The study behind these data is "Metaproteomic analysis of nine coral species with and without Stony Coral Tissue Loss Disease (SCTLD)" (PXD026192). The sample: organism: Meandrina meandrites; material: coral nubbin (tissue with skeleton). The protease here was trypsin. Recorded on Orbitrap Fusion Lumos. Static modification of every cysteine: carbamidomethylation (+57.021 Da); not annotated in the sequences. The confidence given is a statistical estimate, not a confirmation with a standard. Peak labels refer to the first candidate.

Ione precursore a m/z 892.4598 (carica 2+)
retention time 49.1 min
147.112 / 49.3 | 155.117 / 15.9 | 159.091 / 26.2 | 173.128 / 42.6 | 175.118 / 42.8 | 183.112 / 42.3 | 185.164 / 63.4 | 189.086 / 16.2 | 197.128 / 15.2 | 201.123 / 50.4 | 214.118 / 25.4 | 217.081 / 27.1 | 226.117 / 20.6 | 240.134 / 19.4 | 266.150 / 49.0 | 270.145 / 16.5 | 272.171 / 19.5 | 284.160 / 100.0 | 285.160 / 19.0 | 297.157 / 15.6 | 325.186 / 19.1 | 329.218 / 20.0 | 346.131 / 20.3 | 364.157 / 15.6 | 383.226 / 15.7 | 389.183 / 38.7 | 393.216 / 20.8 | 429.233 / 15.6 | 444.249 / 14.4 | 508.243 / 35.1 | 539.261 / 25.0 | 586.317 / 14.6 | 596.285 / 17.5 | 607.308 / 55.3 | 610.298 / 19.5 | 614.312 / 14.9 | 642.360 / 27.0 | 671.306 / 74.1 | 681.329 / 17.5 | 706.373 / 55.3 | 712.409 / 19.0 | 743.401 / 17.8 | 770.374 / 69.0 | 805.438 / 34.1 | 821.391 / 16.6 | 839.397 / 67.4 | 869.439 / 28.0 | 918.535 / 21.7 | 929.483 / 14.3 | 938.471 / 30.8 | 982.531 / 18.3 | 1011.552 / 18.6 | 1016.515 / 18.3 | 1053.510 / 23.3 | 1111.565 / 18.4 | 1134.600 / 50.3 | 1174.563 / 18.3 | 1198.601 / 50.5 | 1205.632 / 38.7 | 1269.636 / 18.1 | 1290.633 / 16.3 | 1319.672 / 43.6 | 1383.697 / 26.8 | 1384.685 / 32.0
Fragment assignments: 284.160 (b3-H2O) | 671.306 (y5) | 770.374 (y6) | 706.373 (y6-CH4SO) | 607.308 (y5-CH4SO) | 1198.601 (y10) | 201.123 (b2) | 1134.600 (y10-CH4SO) | 147.112 (y1) | 173.128 (a2) | 183.112 (b2-H2O) | 1205.632 (y11-CH4SO) | 508.243 (y4) | 869.439 (y7) | 1383.697 (y12) | 393.216 (y3) | 329.218 (y3-CH4SO) | 1111.565 (y9) | 982.531 (y8) | 1269.636 (y11) | 383.226 (b4-H2O) | 429.233 (int(SELV)) | 586.317 (b6)
Assignment: LSTVNASELVVYDM(ox)VK
Confidence: very high, 99%
Other candidates: none in contention
Modified residues: oxidation on M14
Error: -1.3 ppm
Backbone bonds with an ion: 12 of 15
Precursor neutral mass: 1782.905 Da
Order not fixed by the main ion series: L1-S2, T3-V4, M14-V15